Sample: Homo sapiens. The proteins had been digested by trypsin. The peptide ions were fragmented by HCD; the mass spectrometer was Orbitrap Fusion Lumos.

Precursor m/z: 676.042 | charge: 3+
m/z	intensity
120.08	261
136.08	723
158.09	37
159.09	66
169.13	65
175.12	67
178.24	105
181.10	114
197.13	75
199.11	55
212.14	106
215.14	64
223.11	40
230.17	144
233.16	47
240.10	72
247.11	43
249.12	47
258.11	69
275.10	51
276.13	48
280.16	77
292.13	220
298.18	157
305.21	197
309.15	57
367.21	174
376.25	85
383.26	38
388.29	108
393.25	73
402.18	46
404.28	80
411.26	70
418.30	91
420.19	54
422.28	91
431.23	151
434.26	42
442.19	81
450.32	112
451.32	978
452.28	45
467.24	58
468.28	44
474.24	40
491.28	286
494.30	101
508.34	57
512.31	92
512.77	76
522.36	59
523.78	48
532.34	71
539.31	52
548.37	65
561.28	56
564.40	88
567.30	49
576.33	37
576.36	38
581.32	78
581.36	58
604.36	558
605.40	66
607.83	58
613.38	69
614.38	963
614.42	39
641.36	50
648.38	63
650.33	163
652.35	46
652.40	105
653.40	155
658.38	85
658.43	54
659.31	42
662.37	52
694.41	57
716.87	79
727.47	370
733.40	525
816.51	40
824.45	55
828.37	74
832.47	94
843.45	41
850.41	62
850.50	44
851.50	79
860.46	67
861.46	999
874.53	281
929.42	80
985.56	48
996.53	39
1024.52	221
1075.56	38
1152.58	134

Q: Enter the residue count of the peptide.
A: 11 residues in total.

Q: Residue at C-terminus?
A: That is lysine (K).

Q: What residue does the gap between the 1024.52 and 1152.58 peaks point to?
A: The step is 128.06; glutamine (Q) has residue mass 128.06 and matches it.

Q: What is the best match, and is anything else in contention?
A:
1. (tmtpro)-ADIEQYQFLYK(tmtpro): 99%

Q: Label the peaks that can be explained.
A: 861.46 b5; 451.32 y1; 614.38 y2; 136.08 imm(Y); 604.36 b3; 733.40 b4; 727.47 y3; 491.28 b2; 874.53 y4; 120.08 imm(F); 1024.52 b6; 292.13 QY internal; 305.21 whole tag; 1152.58 b7; 376.25 b1; 240.10 EQ-H2O internal; 258.11 EQ internal; 420.19 QYQ internal; 985.56 y5-NH3; 276.13 QF internal; 843.45 b5-H2O; 996.53 a6; 576.36 a3

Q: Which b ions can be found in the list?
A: b1, b2, b3, b4, b5, b6 and b7.

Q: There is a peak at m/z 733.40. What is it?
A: At m/z 733.40: b4, corresponding to the first 4 residues (ADIE), charge 1+.